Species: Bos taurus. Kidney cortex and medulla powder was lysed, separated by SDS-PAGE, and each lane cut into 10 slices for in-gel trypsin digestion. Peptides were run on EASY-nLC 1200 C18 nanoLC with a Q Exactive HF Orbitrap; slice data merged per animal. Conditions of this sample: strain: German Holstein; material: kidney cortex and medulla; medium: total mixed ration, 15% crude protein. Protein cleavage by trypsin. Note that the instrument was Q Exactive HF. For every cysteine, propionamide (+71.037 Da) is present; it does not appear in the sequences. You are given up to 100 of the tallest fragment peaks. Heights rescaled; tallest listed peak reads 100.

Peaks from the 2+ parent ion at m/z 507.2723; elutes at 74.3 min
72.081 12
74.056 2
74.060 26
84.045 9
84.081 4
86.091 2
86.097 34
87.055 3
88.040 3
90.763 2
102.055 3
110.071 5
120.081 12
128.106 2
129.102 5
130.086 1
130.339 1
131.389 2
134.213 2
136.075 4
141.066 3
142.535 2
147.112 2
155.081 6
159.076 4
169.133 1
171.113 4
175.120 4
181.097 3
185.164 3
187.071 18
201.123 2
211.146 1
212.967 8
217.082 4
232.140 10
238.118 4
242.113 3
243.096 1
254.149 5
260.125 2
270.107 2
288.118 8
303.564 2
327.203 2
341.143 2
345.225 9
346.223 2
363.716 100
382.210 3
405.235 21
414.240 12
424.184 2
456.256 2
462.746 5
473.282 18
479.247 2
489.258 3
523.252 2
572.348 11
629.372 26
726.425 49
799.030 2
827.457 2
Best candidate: ADTPGVQIGR 0.99
Mods: none | Molecular formula: C42H72N14O15 | Error: -0.1 ppm | Explained intensity: 80% | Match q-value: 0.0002 | Protein's organism: Bos taurus | Peptide ends: one end was not made by the enzyme | Order not shown by the fragments: A1-D2
Interpreted peaks: imm(V) = 72.081; imm(T) = 74.060; imm(Q-NH3) = 84.045; imm(L/I) = 86.097; imm(D) = 88.040; PG internal = 155.081; a2+ = 159.076; IG internal = 171.113; y1+ = 175.120; b2+ = 187.071; DT internal = 217.082; y2+ = 232.140; PGV internal = 254.149; a3+ = 260.125; b3-H2O+ = 270.107; b3+ = 288.118; y3+ = 345.225; y7++ = 363.716; PGVQ internal = 382.210; y8-H2O++ = 405.235; y8++ = 414.240; b5-H2O+ = 424.184; y4-NH3+ = 456.256; y9-H2O++ = 462.746; y4+ = 473.282; b6-H2O+ = 523.252; y5+ = 572.348; y6+ = 629.372; y7+ = 726.425